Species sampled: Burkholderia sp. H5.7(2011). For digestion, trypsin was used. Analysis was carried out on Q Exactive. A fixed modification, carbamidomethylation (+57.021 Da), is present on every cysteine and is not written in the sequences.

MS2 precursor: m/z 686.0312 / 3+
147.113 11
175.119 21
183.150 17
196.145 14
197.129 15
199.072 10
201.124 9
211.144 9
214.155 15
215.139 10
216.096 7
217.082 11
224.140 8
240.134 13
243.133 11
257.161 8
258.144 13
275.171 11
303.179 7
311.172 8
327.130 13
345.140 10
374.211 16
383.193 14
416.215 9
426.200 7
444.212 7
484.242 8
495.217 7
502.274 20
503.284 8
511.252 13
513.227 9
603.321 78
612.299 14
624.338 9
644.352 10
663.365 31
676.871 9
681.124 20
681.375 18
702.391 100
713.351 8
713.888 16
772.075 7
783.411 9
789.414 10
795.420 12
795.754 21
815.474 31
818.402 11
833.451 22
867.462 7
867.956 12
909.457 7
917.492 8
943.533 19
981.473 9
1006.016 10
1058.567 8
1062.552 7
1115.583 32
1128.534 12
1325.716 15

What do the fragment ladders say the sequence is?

For the precursor at m/z 686.0312 in charge state 3+, the neutral mass is 2055.072 Da.

With water plus a proton (19.018) as the starting point, the y ladder from the C-terminus reads:
y1 175.119: +156.101 = R
y2 303.179: +128.060 = Q
y3 374.211: +71.032 = A
y4 502.274: +128.063 = Q
y5 603.321: +101.047 = T
y6 702.391: +99.070 = V
y7 815.474: +113.083 = L/I
y8 943.533: +128.059 = Q
y9 1058.567: +115.034 = D
y10 1115.583: +57.016 = G
y12 1325.716: +210.133 = a gap that may be L/I + P (this step gives no order)
Whole peptide (MH+) minus the last y ion: 730.36 = an unresolved gap

b ladder, read from the N-terminal end, beginning with a proton (1.007):
b ion 216.096: +215.089 = a gap that may be N + T, or Q + S (this step gives no order)
b ion 345.140: +129.044 = E
b ion 444.212: +99.072 = V

Joining the ladders at b 444.212 and y 1325.716: 287.16 = a gap that may be M + R (this step gives no order)

Putting the steps together: [215.089]EV[287.16][210.133]GDQLVTQAQR. This is not a full sequence. Mass does not tell L from I, so L stands for either.

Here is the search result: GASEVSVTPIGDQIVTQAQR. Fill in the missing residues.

GAS weighs 215.091, for the gap of 215.089.
SVT weighs 287.148, for the gap of 287.16.
PI weighs 210.137, for the gap of 210.133.
The whole peptide comes to 2055.060 Da, against 2055.072 measured.

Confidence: near certain
Fragment ions: {"175.119": "y1", "303.179": "y2", "374.211": "y3", "502.274": "y4", "603.321": "y5", "702.391": "y6", "815.474": "y7", "943.533": "y8", "1058.567": "y9", "1115.583": "y10", "1325.716": "y12", "663.365": "y12++", "713.888": "y13++", "216.096": "b3", "345.140": "b4", "444.212": "b5", "327.130": "b4-H2O", "426.200": "b5-H2O", "513.227": "b6-H2O", "612.299": "b7-H2O", "713.351": "b8-H2O", "416.215": "a5", "183.150": "int(PI-CO)", "199.072": "int(SE-H2O)", "201.124": "int(VT)", "211.144": "int(PI)", "217.082": "int(SE)", "383.193": "int(PIGD)", "511.252": "int(PIGDQ)", "624.338": "int(PIGDQI)"}